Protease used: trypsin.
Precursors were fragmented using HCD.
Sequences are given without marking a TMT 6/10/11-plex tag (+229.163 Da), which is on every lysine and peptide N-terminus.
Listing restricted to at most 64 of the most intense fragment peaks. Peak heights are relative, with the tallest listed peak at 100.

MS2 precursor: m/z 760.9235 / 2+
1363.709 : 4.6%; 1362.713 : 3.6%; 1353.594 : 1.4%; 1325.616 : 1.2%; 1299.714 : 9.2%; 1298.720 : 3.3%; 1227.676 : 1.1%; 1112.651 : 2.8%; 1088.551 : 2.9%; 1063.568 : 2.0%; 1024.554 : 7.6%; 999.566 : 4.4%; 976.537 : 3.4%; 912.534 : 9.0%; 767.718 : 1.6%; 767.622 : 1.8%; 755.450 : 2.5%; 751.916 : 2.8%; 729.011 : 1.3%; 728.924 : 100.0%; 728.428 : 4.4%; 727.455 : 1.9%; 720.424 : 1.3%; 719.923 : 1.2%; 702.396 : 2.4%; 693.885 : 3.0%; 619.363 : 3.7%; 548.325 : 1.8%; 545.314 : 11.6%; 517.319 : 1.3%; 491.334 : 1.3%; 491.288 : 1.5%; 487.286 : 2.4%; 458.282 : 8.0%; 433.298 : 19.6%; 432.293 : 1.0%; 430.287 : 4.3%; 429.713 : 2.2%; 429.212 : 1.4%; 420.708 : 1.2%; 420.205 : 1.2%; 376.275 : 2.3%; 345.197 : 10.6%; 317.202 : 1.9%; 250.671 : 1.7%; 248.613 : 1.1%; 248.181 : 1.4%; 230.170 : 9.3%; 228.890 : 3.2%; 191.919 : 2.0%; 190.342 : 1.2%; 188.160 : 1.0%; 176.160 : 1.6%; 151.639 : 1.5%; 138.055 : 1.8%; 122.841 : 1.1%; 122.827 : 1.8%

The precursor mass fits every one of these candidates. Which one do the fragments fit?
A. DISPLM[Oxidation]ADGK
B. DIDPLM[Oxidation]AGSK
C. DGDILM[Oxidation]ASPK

A = DISPLM[Oxidation]ADGK.

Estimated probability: 0.99
Peak identities:
- whole tag, 230.170
- a1, 317.202
- b1, 345.197
- y1, 376.275
- a2, 430.287
- y2, 433.298
- b2, 458.282
- a3, 517.319
- b3, 545.314
- y3, 548.325
- y4, 619.363
- y5-CH4SO, 702.396
- a5, 727.455
- p-CH4SO++, 728.924
- p-H2O++, 751.916
- b5, 755.450
- y7-CH4SO, 912.534
- y7, 976.537
- y8-CH4SO, 999.566
- b8-CH4SO, 1024.554
- y8, 1063.568
- b8, 1088.551
- y9-CH4SO, 1112.651